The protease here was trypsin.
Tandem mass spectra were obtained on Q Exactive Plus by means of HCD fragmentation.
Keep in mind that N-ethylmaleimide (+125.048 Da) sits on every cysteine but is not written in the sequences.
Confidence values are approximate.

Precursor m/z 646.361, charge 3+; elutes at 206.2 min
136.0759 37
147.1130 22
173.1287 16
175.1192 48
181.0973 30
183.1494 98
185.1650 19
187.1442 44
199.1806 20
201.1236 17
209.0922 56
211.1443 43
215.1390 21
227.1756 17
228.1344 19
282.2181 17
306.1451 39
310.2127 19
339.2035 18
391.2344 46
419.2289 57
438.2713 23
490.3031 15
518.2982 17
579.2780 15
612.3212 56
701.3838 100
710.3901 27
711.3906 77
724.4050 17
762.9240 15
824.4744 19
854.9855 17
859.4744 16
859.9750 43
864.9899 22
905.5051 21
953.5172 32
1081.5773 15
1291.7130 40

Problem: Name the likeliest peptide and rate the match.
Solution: (-17.03)-QPPLVQPIQEIVTAQHR, probability 99%

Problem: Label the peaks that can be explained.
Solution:
701.38  y12-H2O(2+)
183.15  PL-CO internal
711.39  y6
419.23  b4
612.32  y5
209.09  b2
175.12  y1
391.23  a4
211.14  PL internal
1291.71  y11
306.15  b3
953.52  y8
181.10  a2
710.39  y12(2+)
438.27  PLVQ internal
864.99  y15(2+)
310.21  PLV internal
228.13  VQ internal
824.47  y7
339.20  QPI internal
201.12  VT internal
518.30  b5
173.13  VT-CO internal
490.30  a5
1081.58  y9

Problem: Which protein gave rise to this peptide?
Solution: Myosin heavy chain 95F (jar, Q01989), residues 1130 to 1146.